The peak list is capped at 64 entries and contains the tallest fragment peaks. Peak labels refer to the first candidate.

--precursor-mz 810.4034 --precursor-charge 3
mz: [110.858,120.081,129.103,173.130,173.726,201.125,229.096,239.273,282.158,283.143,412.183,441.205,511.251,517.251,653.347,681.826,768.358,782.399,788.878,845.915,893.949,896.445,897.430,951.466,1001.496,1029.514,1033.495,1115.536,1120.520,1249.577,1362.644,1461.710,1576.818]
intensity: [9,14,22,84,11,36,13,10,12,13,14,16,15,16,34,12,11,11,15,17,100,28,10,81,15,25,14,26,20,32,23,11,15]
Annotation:
* 120.081 = immonium F
* 173.130 = a2
* 201.125 = b2
* 229.096 = internal-GNG
* 412.183 = b5-NH3
* 511.251 = b6-NH3
* 517.251 = y9^2
* 653.347 = y5
* 681.826 = y12^2
* 768.358 = y6
* 788.878 = y14^2
* 893.949 = y16^2
* 896.445 = y8
* 951.466 = y17^2
* 1029.514 = y19^2
* 1033.495 = y9
* 1120.520 = y10
* 1249.577 = y11
* 1362.644 = y12
* 1461.710 = y13
Top candidate: SLGNGVDPIDVIESHGADSLRFM
ID confidence: high
PTMs: none; Calculated mass: 2428.1693 Da; Precursor mass error: +7.9 ppm; Matched intensity: 76%; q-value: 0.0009; Order not shown by the fragments: S1-L2, G3-N4, G5-V6, P8-I9, G16-A17, S19-M23

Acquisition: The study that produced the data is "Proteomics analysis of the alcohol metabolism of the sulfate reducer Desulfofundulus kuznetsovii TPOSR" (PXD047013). Sampled organism(s): Desulfofundulus sp. TPOSR. Sample conditions: strain: TPOSR (DSM 110707); genome: GCF_011393055.1; material: cells; treatment: methanol (20 mM) as electron donor; time: mid-exponential phase. The digestion used trypsin. How were the spectra acquired? On Orbitrap Exploris 480, using HCD.